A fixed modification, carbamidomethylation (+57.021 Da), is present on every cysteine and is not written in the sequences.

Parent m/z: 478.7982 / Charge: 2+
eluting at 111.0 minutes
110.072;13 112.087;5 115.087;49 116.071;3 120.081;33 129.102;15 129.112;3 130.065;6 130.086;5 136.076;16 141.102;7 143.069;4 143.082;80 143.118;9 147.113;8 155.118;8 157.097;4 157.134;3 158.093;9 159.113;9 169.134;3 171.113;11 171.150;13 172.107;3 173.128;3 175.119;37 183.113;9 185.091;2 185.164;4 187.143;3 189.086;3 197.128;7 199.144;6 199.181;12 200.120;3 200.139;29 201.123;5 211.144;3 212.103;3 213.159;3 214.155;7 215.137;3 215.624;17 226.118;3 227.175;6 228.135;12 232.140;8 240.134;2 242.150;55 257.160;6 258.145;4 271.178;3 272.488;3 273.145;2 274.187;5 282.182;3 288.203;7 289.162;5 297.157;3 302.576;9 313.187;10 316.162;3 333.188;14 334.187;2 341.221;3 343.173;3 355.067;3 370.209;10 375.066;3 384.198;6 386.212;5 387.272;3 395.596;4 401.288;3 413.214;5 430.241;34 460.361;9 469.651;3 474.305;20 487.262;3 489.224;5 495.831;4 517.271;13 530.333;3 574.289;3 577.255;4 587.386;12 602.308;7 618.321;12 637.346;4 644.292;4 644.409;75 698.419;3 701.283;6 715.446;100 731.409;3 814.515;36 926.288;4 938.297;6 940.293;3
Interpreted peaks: 112.09 -> imm. R-NH3; 115.09 -> a1; 129.11 -> imm. R; 143.08 -> b1; 143.12 -> internal VA-CO; 158.09 -> y1-NH3; 171.11 -> internal VA; 173.13 -> internal LS-CO; 175.12 -> y1; 183.11 -> internal LS-H2O; 185.16 -> internal LV-CO; 201.12 -> internal LS; 213.16 -> internal LV; 214.16 -> a2; 228.14 -> internal VAG; 240.13 -> internal GLS-H2O; 242.15 -> b2; 257.16 -> y2-NH3; 258.15 -> internal GLS; 274.19 -> y2; 313.19 -> b3; 341.22 -> internal VAGL; 370.21 -> b4; 387.27 -> y3; 474.31 -> y4; 587.39 -> y5; 644.41 -> y6; 698.42 -> y7-NH3; 715.45 -> y7; 814.52 -> y8
Putative peptide: [Carbamyl]-VVAGLSLVR
How sure: 85%
Lower-ranked matches: anything else - 15%
Calculated mass: 955.5815 Da
Explained intensity: 55%
From protein: Cytosol aminopeptidase domain-containing protein (GEV33_010855, A0A8J6HD87)
Protein positions: 192-200
Measured neutral mass: 955.582 Da
Order not shown by the fragments: none

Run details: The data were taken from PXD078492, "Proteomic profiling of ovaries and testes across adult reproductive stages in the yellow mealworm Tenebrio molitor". Organism(s): Tenebrio molitor. Conditions of this sample: material: ovary; time: 1 days post-eclosion. Proteins were proteolysed with trypsin. Instrument used: Q Exactive HF. Fragmentation used: HCD.